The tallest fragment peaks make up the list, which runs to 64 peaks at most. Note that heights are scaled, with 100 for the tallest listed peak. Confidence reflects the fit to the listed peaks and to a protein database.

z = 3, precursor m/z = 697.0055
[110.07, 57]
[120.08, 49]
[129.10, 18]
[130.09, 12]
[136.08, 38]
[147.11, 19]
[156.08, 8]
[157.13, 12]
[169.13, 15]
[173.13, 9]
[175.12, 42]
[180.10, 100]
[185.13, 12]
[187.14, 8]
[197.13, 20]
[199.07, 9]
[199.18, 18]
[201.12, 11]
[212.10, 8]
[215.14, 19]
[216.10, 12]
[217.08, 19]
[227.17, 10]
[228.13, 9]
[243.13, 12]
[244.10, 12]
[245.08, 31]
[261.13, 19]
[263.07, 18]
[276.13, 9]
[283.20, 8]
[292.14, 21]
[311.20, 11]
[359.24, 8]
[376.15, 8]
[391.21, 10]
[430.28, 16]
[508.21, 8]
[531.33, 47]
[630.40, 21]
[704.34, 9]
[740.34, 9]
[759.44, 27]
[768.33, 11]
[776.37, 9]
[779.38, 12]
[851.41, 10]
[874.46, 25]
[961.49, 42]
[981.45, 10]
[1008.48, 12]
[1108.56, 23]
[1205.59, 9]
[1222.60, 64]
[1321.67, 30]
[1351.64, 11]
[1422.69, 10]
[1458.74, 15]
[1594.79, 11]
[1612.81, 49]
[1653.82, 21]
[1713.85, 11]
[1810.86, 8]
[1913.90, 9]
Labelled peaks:
mz,ion
175.12,y1
359.24,y3
430.28,y4
531.33,y5
630.40,y6
759.44,y7
874.46,y8
961.49,y9
1108.56,y10
1222.60,y11
1321.67,y12
1458.74,y13
1612.81,y15
1713.85,y16
261.13,b2
376.15,b3
768.33,b7
981.45,b9
1205.59,y11-NH3
1594.79,y15-H2O
1810.86,y17-H2O
197.13,b2-CH4SO
704.34,b7-CH4SO
740.34,a7
157.13,int(AL-CO)
173.13,int(VT-CO)
185.13,int(AL)
199.07,int(DT-H2O)
201.12,int(VT)
217.08,int(DT)
245.08,int(DE)
263.07,int(M[Oxidation]D)
292.14,int(PGH)
391.21,int(PGHV)
110.07,immonium H
120.08,immonium F
Sequence: IM[Oxidation]DTPGHVNFSDEVTAALR
Probability correct: 0.99
Mods: oxidation on M2; Chemical formula: C89H141N25O31S; Intensity explained: 64%; Bonds covered: 15 of 18; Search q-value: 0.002; Measured neutral mass: 2087.995 Da; Cleavage: one end was not made by the enzyme

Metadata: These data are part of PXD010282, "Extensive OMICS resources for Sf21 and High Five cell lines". Species listed for the study: Spodoptera frugiperda and Trichoplusia ni. Cleavage enzyme: trypsin. These are deconvoluted peaks, so an ion of higher charge, the precursor included, can appear at its 1+ m/z.